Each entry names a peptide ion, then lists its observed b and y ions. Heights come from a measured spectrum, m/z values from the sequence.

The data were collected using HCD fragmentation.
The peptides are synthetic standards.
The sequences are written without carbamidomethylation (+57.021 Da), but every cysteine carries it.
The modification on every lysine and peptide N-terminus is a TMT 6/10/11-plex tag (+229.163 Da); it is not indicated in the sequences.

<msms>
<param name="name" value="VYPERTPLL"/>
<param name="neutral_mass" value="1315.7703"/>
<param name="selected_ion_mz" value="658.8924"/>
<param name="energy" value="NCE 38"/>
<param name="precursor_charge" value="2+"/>
<mz_values>132.102 245.186 329.239 342.239 413.245 437.753 443.286 488.277 492.302 536.803 589.355 593.345 599.388 718.397 825.483 874.498 975.546 988.546</mz_values>
<intensity_values>4 13 100 33 3 63 11 26 88 9 4 27 28 33 52 3 5 61</intensity_values>
<annotation>"y1+" "y2+" "b1+" "y3+" "y7++" "b5++" "y4+" "b6++" "b2+" "b7++" "b3+" "b8++" "y5+" "b4+" "y7+" "b5+" "b6+" "y8+"</annotation>
</msms>

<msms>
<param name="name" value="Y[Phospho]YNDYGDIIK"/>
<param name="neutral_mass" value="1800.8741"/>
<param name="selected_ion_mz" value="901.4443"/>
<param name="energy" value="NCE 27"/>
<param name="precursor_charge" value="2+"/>
<mz_values>376.276 473.200 489.360 602.444 636.263 717.471 750.306 774.492 865.333 937.556 1028.396 1052.583 1085.418 1166.625 1200.445 1313.529 1426.613</mz_values>
<intensity_values>100 33 34 91 10 9 12 19 87 72 11 8 5 6 52 13 21</intensity_values>
<annotation>"y1+" "b1+" "y2+" "y3+" "b2+" "y4+" "b3+" "y5+" "b4+" "y6+" "b5+" "y7+" "b6+" "y8+" "b7+" "b8+" "b9+"</annotation>
</msms>

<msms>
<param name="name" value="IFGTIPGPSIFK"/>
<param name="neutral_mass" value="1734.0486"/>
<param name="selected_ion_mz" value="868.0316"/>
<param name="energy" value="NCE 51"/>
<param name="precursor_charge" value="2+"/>
<mz_values>343.254 376.276 490.323 523.344 547.344 636.428 648.392 723.460 761.476 820.513 877.534 974.587</mz_values>
<intensity_values>100 32 50 29 76 6 35 4 3 4 4 3</intensity_values>
<annotation>"b1+" "y1+" "b2+" "y2+" "b3+" "y3+" "b4+" "y4+" "b5+" "y5+" "y6+" "y7+"</annotation>
</msms>